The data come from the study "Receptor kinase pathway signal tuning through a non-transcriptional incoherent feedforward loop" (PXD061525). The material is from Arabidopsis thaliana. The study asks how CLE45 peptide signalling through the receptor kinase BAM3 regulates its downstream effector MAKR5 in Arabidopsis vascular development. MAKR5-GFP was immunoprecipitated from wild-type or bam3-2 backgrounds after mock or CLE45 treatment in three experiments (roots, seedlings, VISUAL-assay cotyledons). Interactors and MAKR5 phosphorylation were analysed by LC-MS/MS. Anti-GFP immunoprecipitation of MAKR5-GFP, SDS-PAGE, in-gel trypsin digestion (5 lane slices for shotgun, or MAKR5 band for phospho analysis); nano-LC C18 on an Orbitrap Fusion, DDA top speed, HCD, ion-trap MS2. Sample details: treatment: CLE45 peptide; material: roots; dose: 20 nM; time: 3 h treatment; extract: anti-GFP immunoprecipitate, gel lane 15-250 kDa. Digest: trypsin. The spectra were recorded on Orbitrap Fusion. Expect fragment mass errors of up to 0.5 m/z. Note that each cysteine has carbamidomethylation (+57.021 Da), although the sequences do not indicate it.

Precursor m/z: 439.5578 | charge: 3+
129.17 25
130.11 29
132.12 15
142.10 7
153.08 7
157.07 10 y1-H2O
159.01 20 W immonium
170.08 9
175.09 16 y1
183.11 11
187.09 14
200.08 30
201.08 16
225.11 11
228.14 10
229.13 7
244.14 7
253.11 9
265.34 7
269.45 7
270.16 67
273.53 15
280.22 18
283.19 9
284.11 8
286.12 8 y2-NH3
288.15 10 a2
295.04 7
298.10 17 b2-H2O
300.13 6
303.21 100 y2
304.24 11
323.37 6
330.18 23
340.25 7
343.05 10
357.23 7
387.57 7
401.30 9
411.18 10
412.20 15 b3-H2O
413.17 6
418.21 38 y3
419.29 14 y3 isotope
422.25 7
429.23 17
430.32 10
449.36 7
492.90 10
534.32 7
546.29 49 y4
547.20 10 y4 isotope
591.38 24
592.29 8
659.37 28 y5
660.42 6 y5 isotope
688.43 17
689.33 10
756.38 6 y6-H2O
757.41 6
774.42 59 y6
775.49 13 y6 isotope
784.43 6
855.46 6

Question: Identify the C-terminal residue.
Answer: Arginine, symbol R.

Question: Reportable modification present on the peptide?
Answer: Modifications to report: none.

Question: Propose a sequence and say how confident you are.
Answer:
1. EWNIDIKDQR (99%)